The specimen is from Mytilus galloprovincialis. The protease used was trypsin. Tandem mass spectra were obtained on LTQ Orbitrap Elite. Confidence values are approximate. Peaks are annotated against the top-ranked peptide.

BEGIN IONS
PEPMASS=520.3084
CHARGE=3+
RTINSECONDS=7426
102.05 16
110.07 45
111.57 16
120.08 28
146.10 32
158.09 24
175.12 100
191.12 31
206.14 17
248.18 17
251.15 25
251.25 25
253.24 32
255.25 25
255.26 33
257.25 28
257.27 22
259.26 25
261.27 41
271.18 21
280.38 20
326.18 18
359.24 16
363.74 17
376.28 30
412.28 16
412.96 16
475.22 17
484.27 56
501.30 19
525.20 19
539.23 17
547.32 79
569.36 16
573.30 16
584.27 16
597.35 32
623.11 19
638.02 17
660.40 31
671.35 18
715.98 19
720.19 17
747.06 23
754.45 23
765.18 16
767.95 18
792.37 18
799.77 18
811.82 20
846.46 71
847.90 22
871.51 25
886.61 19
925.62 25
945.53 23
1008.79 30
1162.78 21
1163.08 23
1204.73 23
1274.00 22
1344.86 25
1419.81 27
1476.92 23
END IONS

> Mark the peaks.
immonium E 102.05
y1-NH3+ 158.09
y1+ 175.12
b2++ 251.15
y2-NH3+ 271.18
y3+ 359.24
b2-NH3+ 484.27
b2+ 501.30
y5+ 547.32
b3-NH3+ 597.35
y6+ 660.40
y8+ 846.46
y9+ 945.53

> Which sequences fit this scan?
[+229.1629]-RDIVGELSTALR (99%)

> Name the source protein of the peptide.
alpha-L-fucosidase (MGAL_10B031179, A0A8B6HEN9), residues 202 to 213.